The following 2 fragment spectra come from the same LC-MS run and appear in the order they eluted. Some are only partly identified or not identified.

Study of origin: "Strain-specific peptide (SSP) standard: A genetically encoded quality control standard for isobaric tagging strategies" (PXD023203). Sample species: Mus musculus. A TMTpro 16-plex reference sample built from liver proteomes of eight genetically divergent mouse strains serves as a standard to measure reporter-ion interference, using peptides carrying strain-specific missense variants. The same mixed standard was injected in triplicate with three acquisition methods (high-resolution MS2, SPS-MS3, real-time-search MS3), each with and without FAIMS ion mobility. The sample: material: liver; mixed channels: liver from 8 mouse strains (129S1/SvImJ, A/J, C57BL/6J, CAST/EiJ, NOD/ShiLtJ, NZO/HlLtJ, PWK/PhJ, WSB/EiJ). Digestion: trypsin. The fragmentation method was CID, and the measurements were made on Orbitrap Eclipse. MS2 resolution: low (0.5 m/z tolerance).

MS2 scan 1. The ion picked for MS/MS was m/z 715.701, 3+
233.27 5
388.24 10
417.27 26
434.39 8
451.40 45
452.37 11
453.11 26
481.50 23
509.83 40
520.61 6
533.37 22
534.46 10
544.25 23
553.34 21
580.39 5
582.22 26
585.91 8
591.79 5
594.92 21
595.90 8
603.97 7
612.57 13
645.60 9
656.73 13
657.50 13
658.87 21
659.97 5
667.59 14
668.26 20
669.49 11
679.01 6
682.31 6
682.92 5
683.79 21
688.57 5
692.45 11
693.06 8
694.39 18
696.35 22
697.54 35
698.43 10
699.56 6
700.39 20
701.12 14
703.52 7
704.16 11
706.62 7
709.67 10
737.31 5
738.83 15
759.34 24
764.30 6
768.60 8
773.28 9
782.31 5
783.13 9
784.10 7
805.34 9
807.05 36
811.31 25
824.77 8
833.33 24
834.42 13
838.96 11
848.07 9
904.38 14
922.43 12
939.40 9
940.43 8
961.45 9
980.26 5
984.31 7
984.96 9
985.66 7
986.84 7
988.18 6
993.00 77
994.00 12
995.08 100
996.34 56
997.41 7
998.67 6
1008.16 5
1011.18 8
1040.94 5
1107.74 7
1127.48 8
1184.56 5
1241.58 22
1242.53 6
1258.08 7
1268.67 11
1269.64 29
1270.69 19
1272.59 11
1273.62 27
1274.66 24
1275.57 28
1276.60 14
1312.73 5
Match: [TMTpro]-VEYHAGGSTQNS[Formyl]MK[TMTpro] 0.80
Neutral mass: 2144.081 Da
Fragment assignments: 451.40 = y1 | 582.22 = y2 | 697.54 = y3 | 811.31 = y4 | 939.40 = y5 | 1127.48 = y7 | 1184.56 = y8 | 1241.58 = y9 | 1312.73 = y10 | 656.73 = y10^2 | 807.05 = y12^2 | 533.37 = b2 | 696.35 = b3 | 833.33 = b4 | 417.27 = b4^2 | 904.38 = b5 | 961.45 = b6 | 481.50 = b6^2 | 509.83 = b7^2 | 553.34 = b8^2 | 603.97 = b9^2 | 782.31 = b12^2 | 848.07 = b13^2 | 922.43 = y5-NH3 | 594.92 = b9-H2O^2 | 658.87 = b10-H2O^2 | 838.96 = b13-H2O^2 | 668.26 = b10^2 or a3 | 709.67 = parent-H2O^3 | 452.37 = y1 isotope | 534.46 = b2 isotope | 698.43 = y3 isotope | 834.42 = b4 isotope | 1242.53 = y9 isotope

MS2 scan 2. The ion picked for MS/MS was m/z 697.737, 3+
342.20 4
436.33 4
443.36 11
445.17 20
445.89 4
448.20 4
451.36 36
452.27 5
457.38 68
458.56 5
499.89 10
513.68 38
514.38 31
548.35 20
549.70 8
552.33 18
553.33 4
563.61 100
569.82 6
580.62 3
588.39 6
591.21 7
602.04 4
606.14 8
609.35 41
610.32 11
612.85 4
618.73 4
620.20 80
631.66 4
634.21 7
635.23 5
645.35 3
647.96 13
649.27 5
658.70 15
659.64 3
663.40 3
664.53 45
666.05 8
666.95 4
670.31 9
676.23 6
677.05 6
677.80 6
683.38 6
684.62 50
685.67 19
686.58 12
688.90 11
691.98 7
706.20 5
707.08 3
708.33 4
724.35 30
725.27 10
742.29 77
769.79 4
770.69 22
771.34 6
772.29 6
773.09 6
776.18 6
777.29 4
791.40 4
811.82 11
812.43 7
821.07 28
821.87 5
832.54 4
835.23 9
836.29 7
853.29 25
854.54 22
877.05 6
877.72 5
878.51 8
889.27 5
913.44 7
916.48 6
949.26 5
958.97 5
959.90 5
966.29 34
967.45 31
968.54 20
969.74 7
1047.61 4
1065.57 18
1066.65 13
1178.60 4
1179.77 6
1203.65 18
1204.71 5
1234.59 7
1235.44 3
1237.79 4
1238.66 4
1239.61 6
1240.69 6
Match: [TMTpro]-AK[Succinyl]TAHIVLEDGTK[TMTpro] 0.75
Neutral mass: 2090.189 Da
Fragment assignments: 451.36 = y1 | 552.33 = y2 | 609.35 = y3 | 724.35 = y4 | 853.29 = y5 | 1065.57 = y7 | 1178.60 = y8 | 658.70 = y9^2 | 913.44 = b5 | 457.38 = b5^2 | 513.68 = b6^2 | 563.61 = b7^2 | 620.20 = b8^2 | 684.62 = b9^2 | 742.29 = b10^2 | 770.69 = b11^2 | 821.07 = b12^2 | 811.82 = b12-H2O^2 | 452.27 = y1 isotope | 553.33 = y2 isotope | 610.32 = y3 isotope | 725.27 = y4 isotope | 1066.65 = y7 isotope